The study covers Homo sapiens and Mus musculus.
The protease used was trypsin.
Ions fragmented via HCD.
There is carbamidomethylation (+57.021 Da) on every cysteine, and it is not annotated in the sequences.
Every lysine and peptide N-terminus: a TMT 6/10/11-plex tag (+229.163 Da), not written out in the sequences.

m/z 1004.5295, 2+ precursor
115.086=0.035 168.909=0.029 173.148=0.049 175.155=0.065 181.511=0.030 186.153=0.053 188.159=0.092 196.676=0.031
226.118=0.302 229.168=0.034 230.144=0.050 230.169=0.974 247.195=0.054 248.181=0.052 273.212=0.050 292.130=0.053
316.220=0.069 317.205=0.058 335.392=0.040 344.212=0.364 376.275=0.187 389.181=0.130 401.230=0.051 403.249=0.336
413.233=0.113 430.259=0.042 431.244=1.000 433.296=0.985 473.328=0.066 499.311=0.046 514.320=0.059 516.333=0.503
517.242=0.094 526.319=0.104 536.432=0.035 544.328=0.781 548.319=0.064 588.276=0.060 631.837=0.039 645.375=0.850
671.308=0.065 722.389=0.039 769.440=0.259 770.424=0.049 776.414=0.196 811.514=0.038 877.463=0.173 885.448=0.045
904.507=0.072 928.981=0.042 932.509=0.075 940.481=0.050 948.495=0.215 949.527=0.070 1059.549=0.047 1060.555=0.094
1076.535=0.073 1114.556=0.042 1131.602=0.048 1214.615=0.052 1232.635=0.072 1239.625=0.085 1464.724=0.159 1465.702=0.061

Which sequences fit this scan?
NSLPQYQATMPDGK (prob. 0.99)

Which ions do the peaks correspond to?
int PQ	226.12
tag ion	230.17
int QY	292.13
a1	316.22
b1	344.21
y1	376.28
int PQY	389.18
a2	403.25
b2-H2O	413.23
b2	431.24
y2	433.30
a3	516.33
int PQYQ	517.24
b3-H2O	526.32
b3	544.33
y3	548.32
int PQYQA	588.28
y4	645.38
b5	769.44
y5	776.41
y6	877.46
a6	904.51
b6	932.51
y7	948.50
b7	1060.56
b8-NH3	1114.56
b8	1131.60
b9-H2O	1214.62
b9	1232.64
y9	1239.63
y11	1464.72

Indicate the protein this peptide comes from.
Zinc finger MYM-type protein 2 (ZMYM2, Q9UBW7, Homo sapiens), residues 590 to 603 (not unique: other genes encoding it, 1).